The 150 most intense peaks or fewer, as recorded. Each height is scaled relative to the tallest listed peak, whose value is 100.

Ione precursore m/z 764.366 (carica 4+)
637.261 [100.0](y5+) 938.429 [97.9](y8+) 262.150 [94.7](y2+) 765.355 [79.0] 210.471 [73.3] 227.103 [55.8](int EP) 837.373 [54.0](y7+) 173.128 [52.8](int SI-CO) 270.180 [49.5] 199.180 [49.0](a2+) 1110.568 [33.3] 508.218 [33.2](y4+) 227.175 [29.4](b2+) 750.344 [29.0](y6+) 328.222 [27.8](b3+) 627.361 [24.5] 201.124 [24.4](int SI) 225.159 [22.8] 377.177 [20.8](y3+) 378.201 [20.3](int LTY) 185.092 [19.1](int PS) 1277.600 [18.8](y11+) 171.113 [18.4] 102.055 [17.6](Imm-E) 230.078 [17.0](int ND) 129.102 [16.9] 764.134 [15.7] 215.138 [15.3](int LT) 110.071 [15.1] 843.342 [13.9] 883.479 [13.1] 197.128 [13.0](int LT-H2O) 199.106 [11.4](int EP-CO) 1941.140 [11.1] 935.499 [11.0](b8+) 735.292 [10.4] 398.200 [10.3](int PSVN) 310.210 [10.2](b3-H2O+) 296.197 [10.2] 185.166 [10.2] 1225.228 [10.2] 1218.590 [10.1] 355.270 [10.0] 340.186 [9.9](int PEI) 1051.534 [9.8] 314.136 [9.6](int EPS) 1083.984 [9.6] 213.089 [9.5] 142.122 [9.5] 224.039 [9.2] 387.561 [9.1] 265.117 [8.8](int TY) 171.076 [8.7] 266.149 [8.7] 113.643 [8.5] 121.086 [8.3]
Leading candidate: LLTYLTTEPSVNDSQDPEITSIEMDSR
Probability: 90%
Calculated mass: 3053.4387 Da | Share of listed intensity explained: 62% | Source protein: UDP-N-acetylmuramoyl-L-alanyl-D-glutamate--2,6-diaminopimelate ligase (murE, Q03523)

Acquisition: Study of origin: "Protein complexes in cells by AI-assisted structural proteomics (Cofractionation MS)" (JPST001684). Sample from Bacillus subtilis subsp. subtilis str. 168. Sample details: strain: 168. The proteins underwent trypsin digestion. The mass spectrometer used for acquisition was Q Exactive.